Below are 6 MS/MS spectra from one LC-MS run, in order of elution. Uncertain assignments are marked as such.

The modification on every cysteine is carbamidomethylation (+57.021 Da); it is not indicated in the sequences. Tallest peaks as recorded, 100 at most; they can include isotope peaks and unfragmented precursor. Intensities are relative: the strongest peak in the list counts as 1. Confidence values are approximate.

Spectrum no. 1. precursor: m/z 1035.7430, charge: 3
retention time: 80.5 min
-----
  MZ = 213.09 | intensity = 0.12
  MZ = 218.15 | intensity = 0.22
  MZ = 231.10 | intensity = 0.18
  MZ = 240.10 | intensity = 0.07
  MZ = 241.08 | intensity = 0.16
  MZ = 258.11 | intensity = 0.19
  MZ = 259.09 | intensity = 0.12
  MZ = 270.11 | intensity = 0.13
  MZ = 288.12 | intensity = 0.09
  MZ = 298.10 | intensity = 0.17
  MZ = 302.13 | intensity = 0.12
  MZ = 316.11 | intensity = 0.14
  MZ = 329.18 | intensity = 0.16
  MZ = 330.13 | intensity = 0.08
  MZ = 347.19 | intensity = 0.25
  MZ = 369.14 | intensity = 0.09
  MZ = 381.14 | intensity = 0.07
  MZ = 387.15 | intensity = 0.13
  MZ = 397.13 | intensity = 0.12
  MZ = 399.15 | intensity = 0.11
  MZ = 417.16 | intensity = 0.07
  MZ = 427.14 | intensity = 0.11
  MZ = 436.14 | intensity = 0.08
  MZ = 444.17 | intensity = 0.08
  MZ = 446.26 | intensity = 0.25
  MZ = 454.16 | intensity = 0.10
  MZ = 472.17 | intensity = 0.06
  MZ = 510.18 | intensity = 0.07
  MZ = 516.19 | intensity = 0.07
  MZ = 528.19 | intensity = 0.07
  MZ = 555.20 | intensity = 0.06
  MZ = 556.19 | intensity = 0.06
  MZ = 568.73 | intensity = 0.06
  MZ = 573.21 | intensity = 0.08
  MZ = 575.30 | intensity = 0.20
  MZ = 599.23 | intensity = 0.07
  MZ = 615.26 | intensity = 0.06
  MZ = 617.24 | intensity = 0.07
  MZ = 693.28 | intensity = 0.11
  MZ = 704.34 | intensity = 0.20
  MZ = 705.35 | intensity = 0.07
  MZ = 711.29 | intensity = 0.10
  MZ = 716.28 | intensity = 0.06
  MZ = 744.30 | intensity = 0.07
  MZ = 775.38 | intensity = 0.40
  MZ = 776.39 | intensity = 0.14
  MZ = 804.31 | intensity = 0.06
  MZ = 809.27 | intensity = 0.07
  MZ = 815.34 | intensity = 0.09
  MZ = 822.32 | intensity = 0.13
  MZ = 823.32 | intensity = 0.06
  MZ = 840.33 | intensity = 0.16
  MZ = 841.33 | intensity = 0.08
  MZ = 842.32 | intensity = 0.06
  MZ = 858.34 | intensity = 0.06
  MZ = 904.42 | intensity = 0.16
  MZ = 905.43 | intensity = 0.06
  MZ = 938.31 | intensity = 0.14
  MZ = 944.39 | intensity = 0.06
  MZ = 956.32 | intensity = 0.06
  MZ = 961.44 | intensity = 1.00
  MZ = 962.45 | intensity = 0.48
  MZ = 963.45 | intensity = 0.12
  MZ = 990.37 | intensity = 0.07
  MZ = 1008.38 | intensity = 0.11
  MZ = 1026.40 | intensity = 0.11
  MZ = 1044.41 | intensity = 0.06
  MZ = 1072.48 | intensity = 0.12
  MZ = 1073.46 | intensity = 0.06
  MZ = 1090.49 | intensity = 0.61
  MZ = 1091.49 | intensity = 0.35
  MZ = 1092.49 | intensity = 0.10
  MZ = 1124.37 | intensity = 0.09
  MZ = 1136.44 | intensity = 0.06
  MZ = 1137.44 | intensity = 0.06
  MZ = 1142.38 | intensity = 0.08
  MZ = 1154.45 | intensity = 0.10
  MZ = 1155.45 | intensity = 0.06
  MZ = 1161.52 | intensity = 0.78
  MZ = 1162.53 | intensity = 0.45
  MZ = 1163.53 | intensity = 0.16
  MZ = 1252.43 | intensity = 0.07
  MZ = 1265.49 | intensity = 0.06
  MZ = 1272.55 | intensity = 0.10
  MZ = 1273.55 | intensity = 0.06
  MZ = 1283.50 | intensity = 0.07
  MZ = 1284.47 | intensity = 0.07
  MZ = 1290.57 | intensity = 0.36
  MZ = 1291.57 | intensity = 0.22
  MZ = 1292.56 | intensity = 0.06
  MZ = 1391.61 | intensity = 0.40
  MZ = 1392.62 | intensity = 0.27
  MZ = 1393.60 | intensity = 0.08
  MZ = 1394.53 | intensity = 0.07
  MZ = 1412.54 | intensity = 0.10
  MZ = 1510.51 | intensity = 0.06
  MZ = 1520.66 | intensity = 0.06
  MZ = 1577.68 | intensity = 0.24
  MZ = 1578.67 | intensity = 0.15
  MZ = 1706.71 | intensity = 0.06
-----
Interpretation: EGSS[Phospho]EKEEGEQEEGETEAEGEAEEVEAK - 0.60 or EGS[Phospho]SEKEEGEQEEGETEAEGEAEEVEAK - 0.40
Annotation (top candidate):
internal ET-H2O	213.09
y2	218.15
internal ET	231.10
internal EQ-H2O	240.10
internal EE-H2O	241.08
internal EQ	258.11
internal EE	259.09
internal GET-H2O	270.11
internal GET	288.12
internal EEG-H2O	298.10
internal TEA	302.13
internal EEG	316.11
y3-H2O	329.18
internal EAE	330.13
y3	347.19
internal EQE-H2O	369.14
internal EQE	387.15
internal EGET	417.16
y4	446.26
b5-H3PO4	472.17
internal EQEE	516.19
y5	575.30
y6	704.34
y6 M+1	705.35
y7	775.38
y7 M+1	776.39
b7-H2O	809.27
b8-H3PO4	858.34
y8	904.42
y8 M+1	905.43
b8-H2O	938.31
b8	956.32
y9	961.44
y9 M+1	962.45
y9 M+2	963.45
b10-H3PO4	1044.41
y10-H2O	1072.48
y10-NH3	1073.46
y10	1090.49
y10 M+1	1091.49
y10 M+2	1092.49
b10-H2O	1124.37
b10	1142.38
y11	1161.52
y11 M+1	1162.53
y11 M+2	1163.53
b11-H2O	1252.43
y12-H2O	1272.55
y12-H2O M+1	1273.55
y12	1290.57
y12 M+1	1291.57
y12 M+2	1292.56
y13	1391.61
y13 M+1	1392.62
b13-H2O	1510.51
y14	1520.66
y15	1577.68
y15 M+1	1578.67
y16	1706.71

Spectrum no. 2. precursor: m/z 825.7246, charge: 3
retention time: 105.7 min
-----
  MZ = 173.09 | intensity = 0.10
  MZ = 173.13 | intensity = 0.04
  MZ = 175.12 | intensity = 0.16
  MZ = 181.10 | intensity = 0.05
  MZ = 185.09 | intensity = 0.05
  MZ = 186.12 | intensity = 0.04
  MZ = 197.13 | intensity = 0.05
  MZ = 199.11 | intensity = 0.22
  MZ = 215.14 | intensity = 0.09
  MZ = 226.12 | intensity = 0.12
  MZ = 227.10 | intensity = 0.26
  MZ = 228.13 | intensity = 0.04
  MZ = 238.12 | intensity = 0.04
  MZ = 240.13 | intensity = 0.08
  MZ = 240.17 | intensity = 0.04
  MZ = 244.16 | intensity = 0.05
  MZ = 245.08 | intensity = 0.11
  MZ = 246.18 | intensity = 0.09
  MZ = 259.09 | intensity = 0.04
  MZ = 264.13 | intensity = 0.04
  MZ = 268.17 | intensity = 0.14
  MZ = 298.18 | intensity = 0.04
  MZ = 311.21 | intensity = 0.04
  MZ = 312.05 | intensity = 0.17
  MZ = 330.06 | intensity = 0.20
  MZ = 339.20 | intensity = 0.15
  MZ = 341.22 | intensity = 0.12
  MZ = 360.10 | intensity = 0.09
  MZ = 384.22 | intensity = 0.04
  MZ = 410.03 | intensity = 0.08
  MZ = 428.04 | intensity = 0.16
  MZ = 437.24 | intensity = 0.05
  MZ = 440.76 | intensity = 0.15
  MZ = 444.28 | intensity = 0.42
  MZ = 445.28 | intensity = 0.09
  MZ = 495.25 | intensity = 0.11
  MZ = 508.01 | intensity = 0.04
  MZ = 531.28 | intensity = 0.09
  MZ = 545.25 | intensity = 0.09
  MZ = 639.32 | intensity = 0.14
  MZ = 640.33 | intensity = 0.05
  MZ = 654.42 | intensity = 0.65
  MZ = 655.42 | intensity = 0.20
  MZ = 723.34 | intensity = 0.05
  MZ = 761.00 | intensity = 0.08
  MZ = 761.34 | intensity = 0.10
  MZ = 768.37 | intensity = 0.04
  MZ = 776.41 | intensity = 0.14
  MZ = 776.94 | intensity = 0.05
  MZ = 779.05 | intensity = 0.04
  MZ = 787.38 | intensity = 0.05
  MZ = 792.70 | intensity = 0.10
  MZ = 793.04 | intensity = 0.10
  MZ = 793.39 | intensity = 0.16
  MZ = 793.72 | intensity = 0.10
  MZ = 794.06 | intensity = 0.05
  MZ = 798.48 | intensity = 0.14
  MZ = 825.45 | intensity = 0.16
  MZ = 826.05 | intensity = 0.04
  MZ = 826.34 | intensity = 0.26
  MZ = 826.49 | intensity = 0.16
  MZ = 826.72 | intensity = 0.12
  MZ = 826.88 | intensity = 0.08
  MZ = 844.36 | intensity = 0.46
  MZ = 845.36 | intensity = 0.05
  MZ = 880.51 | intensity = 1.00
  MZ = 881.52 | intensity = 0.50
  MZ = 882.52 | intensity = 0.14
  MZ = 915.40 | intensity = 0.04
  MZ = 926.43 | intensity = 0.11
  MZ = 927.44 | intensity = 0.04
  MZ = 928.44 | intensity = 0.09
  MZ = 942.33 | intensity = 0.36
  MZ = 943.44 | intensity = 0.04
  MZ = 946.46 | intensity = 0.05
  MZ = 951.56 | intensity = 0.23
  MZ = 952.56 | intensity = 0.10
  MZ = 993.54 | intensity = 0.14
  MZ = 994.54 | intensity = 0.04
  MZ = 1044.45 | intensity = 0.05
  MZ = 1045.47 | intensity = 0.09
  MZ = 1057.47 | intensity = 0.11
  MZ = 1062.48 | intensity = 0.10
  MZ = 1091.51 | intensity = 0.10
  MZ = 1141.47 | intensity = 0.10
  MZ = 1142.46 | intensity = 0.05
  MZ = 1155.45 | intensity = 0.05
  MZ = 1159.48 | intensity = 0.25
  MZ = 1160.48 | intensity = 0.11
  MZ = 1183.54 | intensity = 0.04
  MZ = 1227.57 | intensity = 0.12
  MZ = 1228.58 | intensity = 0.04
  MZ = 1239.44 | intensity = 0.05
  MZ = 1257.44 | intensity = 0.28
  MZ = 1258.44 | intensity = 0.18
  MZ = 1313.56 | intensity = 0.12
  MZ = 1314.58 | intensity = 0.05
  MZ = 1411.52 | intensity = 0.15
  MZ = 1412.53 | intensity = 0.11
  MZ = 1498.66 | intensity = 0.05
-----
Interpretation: KGSSEES[Phospho]LDEDPGLAPEPLPTVK - 0.95
PTMs: phosphorylation on S7; Matched intensity: 43%; Backbone bonds with an ion: 8 of 22
Annotation:
b2	186.12
y2	246.18
internal PGL	268.17
internal PTV	298.18
internal PGLA	339.20
internal DED	360.10
internal PEPL	437.24
y8++	440.76
y4	444.28
y4 M+1	445.28
y6	654.42
y6 M+1	655.42
y8	880.51
y8 M+1	881.52
y8 M+2	882.52
b9-H3PO4	915.40
y9	951.56
y9 M+1	952.56
b10-H3PO4	1044.45
b11-H3PO4	1159.48
b11-H3PO4 M+1	1160.48
b11-H2O	1239.44
b11	1257.44
b11 M+1	1258.44
b13-H3PO4	1313.56
b13	1411.52
b13 M+1	1412.53

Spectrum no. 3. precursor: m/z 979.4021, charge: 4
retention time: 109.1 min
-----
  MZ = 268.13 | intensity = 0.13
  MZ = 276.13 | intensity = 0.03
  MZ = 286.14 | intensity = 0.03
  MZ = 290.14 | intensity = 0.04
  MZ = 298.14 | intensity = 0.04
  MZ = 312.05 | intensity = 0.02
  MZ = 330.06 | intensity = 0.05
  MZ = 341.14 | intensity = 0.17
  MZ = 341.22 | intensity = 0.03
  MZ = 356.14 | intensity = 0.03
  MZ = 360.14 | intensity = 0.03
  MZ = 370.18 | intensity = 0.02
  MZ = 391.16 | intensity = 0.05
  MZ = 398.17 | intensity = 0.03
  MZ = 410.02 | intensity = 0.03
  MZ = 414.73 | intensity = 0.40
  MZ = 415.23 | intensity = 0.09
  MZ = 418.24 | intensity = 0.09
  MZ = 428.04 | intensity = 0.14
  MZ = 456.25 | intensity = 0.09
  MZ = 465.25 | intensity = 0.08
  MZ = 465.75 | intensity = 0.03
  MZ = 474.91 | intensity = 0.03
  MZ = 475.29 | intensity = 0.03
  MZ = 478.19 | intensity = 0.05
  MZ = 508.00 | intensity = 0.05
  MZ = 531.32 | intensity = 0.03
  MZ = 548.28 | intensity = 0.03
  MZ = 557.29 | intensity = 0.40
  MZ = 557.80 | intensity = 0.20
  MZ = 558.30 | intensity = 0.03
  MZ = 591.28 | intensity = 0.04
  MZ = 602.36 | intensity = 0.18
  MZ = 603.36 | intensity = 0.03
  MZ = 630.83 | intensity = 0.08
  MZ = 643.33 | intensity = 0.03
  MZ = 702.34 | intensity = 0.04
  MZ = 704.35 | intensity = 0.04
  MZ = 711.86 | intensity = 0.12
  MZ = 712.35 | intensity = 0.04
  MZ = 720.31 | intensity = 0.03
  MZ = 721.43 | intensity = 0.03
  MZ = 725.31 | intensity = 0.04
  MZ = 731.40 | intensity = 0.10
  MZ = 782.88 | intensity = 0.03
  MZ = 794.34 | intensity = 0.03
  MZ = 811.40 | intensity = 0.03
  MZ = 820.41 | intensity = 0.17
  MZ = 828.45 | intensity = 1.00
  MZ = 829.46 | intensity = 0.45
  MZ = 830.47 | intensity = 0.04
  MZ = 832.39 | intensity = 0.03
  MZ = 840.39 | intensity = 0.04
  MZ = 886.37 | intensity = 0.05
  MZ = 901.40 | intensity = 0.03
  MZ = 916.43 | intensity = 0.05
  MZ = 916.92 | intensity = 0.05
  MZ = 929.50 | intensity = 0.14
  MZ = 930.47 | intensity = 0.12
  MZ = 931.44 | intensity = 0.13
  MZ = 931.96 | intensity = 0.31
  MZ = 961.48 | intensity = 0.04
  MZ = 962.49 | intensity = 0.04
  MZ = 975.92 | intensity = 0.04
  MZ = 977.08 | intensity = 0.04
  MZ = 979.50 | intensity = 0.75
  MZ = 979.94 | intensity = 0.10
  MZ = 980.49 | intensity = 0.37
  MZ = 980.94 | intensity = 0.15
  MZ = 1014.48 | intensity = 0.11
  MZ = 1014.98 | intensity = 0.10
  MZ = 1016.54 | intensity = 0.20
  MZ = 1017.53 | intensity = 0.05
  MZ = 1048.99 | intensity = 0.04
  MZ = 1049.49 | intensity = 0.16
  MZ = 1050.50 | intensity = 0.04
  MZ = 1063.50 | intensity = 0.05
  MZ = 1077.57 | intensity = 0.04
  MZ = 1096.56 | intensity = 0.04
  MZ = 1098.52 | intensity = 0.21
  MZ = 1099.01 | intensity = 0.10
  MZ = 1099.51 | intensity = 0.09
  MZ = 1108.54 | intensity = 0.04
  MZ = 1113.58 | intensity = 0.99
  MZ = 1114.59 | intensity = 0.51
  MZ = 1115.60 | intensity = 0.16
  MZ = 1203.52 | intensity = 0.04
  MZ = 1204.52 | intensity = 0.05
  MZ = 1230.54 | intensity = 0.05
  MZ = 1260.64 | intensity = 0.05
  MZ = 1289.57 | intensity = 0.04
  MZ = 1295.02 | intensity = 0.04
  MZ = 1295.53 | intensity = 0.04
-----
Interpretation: GFADSLEQTNHEKDS[Phospho]ESS[Phospho]NDDTSFPSTPEAIKDR - 0.10 or GFADSLEQTNHEKDSES[Phospho]S[Phospho]NDDTSFPSTPEAIKDR - 0.10 or GFADSLEQTNHEKDS[Phospho]ESSNDDTS[Phospho]FPSTPEAIKDR - 0.10 or GFADSLEQTNHEKDS[Phospho]ES[Phospho]SNDDTSFPSTPEAIKDR - 0.05
Annotation (top candidate):
internal PST-H2O	268.13
b3	276.13
internal PST	286.14
y2	290.14
internal PEA	298.14
b4	391.16
y7++	414.73
y7++ M+1	415.23
y3	418.24
y8-H2O++	456.25
y8++	465.25
y8++ M+1	465.75
b5	478.19
y4	531.32
y10-H2O++	548.28
y10++	557.29
y10++ M+1	557.80
y10++ M+2	558.30
b6	591.28
y5	602.36
y5 M+1	603.36
y11++	630.83
b7	720.31
y6	731.40
y7	828.45
y7 M+1	829.46
y7 M+2	830.47
y8	929.50
y10-NH3	1096.56
y10	1113.58
y10 M+1	1114.59
y10 M+2	1115.60
y11	1260.64

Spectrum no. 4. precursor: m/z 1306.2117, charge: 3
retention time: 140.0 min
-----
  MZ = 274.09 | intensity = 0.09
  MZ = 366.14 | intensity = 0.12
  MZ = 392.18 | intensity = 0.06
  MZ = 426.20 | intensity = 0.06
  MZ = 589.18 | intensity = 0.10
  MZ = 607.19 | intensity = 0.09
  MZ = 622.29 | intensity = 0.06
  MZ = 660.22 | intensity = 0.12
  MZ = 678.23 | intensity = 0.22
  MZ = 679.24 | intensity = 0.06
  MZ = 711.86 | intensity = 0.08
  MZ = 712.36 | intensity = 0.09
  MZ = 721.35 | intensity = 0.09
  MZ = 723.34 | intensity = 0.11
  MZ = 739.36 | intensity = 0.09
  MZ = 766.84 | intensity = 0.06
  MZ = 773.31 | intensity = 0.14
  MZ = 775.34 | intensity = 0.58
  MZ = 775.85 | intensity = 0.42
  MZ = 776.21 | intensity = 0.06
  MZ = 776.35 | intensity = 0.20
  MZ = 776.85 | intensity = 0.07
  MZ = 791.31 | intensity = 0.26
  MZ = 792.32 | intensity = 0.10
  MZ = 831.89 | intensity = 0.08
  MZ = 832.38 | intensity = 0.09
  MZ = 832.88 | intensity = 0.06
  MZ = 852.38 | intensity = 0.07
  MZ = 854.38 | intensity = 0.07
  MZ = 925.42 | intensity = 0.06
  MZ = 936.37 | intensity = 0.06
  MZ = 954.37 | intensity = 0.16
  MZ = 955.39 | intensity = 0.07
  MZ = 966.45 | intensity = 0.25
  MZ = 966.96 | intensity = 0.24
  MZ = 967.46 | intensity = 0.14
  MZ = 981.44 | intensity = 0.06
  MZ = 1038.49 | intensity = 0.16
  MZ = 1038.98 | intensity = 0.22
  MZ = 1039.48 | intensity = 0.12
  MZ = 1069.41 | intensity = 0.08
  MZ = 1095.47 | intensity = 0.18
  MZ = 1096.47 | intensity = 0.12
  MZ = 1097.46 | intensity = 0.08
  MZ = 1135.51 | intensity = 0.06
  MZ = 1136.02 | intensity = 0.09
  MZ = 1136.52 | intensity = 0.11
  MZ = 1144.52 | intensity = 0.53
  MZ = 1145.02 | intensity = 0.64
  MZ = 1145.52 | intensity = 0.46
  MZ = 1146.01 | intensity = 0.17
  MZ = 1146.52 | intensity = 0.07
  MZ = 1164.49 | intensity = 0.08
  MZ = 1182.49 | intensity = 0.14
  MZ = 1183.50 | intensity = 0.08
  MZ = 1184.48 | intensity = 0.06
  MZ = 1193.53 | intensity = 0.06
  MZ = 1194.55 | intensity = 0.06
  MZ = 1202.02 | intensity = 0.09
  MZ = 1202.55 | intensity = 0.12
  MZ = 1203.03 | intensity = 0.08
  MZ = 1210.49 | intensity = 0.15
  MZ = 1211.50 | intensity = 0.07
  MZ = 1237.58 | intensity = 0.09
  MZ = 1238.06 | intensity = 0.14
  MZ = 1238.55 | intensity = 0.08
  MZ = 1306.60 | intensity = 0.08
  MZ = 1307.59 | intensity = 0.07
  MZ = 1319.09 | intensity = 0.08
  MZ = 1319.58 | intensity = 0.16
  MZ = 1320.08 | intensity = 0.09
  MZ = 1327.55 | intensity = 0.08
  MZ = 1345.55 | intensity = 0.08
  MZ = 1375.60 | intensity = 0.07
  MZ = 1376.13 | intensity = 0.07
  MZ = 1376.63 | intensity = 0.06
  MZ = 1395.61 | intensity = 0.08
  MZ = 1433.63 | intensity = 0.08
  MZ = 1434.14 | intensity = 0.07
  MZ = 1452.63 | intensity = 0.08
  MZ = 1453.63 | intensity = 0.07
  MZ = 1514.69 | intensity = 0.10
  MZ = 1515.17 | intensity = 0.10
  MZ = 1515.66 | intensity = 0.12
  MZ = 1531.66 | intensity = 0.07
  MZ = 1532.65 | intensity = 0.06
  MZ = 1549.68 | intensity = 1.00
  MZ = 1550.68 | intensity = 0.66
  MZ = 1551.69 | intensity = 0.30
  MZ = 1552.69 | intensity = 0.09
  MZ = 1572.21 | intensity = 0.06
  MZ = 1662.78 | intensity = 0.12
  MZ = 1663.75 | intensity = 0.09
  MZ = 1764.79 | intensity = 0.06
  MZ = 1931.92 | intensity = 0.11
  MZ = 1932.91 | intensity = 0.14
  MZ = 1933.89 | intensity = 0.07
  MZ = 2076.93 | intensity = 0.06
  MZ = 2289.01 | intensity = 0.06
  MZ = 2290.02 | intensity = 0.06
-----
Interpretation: DSYS[Phospho]GDALYDLYADPDGSPATLPGGKDNEETSCLSR - 0.60 or DS[Phospho]YSGDALYDLYADPDGSPATLPGGKDNEETSCLSR - 0.35
Annotation (top candidate):
internal LYD	392.18
b6-H3PO4	607.19
y5	622.29
b7-H3PO4	678.23
b7-H3PO4 M+1	679.24
y6	723.34
y14-NH3++	766.84
y14++	775.34
y14++ M+1	775.85
b7	776.21
y14++ M+2	776.35
y14++ M+3	776.85
b8-H3PO4	791.31
b8-H3PO4 M+1	792.32
y15++	831.89
y15++ M+1	832.38
y15++ M+2	832.88
y7	852.38
b9-H3PO4	954.37
y18++	966.45
y18++ M+1	966.96
y18++ M+2	967.46
y8	981.44
y20++	1038.49
b10-H3PO4	1069.41
y9	1095.47
y9 M+1	1096.47
y22-H2O++	1135.51
y22-H2O++ M+1	1136.02
y22-H2O++ M+2	1136.52
y22++	1144.52
y22++ M+1	1145.02
y22++ M+2	1145.52
y22++ M+3	1146.01
b11-H3PO4	1182.49
b11-H3PO4 M+1	1183.50
y23-NH3++	1193.53
y23++	1202.02
y10	1210.49
y25++	1319.09
y25++ M+1	1319.58
y25++ M+2	1320.08
b12-H3PO4	1345.55
y26++	1375.60
y12	1395.61
y13	1452.63
y13 M+1	1453.63
y28++	1514.69
y14-H2O	1531.66
y14	1549.68
y14 M+1	1550.68
y14 M+2	1551.69
y14 M+3	1552.69
y15	1662.78
y18	1931.92

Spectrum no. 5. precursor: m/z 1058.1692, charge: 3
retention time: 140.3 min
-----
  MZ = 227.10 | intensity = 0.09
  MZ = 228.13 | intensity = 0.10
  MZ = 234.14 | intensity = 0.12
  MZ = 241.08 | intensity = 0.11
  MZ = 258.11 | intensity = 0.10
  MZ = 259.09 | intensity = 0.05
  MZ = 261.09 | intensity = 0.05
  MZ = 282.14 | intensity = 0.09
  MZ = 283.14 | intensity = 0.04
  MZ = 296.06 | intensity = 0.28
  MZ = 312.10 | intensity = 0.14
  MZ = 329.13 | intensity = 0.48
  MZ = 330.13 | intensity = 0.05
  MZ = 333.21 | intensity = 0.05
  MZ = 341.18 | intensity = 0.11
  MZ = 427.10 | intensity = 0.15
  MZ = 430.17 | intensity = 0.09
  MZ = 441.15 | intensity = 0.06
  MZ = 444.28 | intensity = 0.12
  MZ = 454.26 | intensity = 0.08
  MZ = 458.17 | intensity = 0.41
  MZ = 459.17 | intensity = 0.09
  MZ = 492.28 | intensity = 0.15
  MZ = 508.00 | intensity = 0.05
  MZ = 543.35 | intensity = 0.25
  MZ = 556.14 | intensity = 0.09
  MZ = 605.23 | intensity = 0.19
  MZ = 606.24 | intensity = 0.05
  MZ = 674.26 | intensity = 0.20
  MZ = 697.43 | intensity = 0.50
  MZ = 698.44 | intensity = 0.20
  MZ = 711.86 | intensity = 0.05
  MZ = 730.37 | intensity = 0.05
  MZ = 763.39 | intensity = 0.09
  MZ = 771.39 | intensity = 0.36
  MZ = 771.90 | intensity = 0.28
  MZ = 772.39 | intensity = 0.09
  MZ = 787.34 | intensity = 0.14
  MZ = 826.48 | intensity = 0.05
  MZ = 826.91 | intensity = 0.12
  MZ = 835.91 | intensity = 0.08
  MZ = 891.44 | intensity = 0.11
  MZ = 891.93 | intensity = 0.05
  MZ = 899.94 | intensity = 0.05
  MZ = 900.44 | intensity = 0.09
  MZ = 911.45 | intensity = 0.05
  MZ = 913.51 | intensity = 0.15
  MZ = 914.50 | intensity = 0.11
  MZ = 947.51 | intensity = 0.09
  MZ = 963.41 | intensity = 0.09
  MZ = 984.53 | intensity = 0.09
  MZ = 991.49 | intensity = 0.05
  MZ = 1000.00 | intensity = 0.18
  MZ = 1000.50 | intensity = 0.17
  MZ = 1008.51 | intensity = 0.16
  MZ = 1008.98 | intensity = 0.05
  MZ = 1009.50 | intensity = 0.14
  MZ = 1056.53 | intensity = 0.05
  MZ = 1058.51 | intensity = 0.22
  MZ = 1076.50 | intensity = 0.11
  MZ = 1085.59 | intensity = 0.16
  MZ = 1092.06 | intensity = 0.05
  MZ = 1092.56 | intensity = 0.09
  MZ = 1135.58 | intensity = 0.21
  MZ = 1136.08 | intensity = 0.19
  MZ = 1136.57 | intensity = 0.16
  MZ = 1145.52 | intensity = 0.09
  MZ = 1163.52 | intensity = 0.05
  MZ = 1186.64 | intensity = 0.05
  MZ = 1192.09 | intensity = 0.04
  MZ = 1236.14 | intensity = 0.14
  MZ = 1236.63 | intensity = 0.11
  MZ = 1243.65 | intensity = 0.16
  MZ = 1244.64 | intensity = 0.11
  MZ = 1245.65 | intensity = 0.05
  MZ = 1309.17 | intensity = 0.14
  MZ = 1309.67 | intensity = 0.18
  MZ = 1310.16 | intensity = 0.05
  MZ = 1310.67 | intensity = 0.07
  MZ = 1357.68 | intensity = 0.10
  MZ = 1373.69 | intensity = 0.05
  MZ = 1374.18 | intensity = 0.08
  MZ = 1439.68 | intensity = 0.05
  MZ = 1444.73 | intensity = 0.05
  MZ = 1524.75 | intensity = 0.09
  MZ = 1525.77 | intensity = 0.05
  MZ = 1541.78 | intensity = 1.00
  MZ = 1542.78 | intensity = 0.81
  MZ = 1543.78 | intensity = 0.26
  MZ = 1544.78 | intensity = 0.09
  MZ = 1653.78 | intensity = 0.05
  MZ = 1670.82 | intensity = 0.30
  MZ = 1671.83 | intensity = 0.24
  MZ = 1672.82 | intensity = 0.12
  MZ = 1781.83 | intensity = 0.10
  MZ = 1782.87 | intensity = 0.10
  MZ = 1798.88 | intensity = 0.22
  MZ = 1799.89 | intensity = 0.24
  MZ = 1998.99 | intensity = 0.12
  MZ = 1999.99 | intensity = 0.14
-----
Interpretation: S[Phospho]QMEFSISALSIQEPSNGTTASEPRPLSK - 0.99
PTMs: phosphorylation on S1; Matched intensity: 75%; Backbone bonds with an ion: 21 of 28
Annotation:
internal EP	227.10
y2	234.14
internal QE	258.11
internal ME	261.09
b2	296.06
b3-H3PO4	329.13
b3-H3PO4 M+1	330.13
b3	427.10
y4	444.28
b4-H3PO4	458.17
b4-H3PO4 M+1	459.17
b4	556.14
b5-H3PO4	605.23
b5-H3PO4 M+1	606.24
y6	697.43
y6 M+1	698.44
y15++	771.39
y15++ M+1	771.90
y15++ M+2	772.39
y7	826.48
y16-H2O++	826.91
y16++	835.91
y17-NH3++	891.44
y17++	899.94
y17++ M+1	900.44
y8	913.51
y8 M+1	914.50
b9-H3PO4	963.41
y9	984.53
y19-NH3++	991.49
y19++	1000.00
y19++ M+1	1000.50
y20++	1056.53
b10-H3PO4	1076.50
y10	1085.59
y21++	1092.06
y21++ M+1	1092.56
y22++	1135.58
y22++ M+1	1136.08
y22++ M+2	1136.57
b11-H3PO4	1163.52
y11	1186.64
y12	1243.65
y25++	1309.17
y25++ M+1	1309.67
y25++ M+2	1310.16
y25++ M+3	1310.67
y13	1357.68
y26++	1373.69
y14	1444.73
y15-NH3	1524.75
y15	1541.78
y15 M+1	1542.78
y15 M+2	1543.78
y15 M+3	1544.78
y16-NH3	1653.78
y16	1670.82
y16 M+1	1671.83
y16 M+2	1672.82
y17-NH3	1781.83
y17	1798.88
y17 M+1	1799.89
y19	1998.99
y19 M+1	1999.99

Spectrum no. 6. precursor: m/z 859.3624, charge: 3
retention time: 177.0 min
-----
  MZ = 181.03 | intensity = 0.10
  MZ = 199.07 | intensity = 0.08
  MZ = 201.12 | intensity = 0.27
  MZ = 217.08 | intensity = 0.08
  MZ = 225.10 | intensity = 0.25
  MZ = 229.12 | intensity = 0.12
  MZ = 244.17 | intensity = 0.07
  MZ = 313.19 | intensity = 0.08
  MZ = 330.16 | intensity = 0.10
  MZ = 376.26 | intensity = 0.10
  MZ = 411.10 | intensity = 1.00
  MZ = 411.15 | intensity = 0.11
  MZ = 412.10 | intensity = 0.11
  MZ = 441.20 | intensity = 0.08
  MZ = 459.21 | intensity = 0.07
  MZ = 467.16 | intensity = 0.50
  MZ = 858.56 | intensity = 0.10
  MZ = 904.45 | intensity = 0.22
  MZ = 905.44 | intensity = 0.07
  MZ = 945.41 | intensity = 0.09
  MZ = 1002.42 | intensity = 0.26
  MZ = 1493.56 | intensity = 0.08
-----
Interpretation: DLTEFSELEYSEMGSSFNVS[Phospho]PK - 0.90
PTMs: phosphorylation on S20; Matched intensity: 36%; Backbone bonds with an ion: 6 of 21
Annotation:
a2	201.12
b2	229.12
y2	244.17
y3-H3PO4	313.19
b3	330.16
b4-H2O	441.20
b4	459.21
y9-H3PO4	904.45
y9-H3PO4 M+1	905.44
y8	945.41
y9	1002.42

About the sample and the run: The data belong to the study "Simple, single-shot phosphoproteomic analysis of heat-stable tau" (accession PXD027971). Organisms in this study: Macaca mulatta and Rattus norvegicus. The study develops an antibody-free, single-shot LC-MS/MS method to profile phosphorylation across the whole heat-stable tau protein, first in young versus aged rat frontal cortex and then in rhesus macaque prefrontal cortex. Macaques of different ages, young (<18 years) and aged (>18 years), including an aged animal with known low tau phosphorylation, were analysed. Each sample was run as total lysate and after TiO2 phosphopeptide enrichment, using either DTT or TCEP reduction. Digestion was done with trypsin. The data come from Q Exactive.